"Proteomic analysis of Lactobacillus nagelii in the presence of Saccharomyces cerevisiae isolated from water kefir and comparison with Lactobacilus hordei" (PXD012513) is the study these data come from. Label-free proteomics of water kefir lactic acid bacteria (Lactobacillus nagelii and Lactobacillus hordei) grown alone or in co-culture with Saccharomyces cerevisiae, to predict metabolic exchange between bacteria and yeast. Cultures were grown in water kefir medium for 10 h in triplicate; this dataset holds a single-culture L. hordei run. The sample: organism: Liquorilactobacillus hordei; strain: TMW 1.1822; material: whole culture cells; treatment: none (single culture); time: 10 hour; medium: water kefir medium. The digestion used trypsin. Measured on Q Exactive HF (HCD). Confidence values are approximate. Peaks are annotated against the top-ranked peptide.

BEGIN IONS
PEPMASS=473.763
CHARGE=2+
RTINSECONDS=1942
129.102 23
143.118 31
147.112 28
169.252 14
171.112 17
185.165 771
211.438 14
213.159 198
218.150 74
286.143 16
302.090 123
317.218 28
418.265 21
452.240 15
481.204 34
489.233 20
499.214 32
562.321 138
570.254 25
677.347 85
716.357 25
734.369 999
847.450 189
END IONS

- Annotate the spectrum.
  - y1, 147.112
- y2, 218.150
- y3, 317.218
- y4, 418.265
- y6, 562.321
- y7, 677.347
- y8, 734.369
- y9, 847.450
- b2, 213.159
- y1-H2O, 129.102
- y8-H2O, 716.357
- a2, 185.165
- internal-LG-CO, 143.118
- internal-LG, 171.112

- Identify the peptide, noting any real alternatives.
  VLGDGSTVAK, 0.99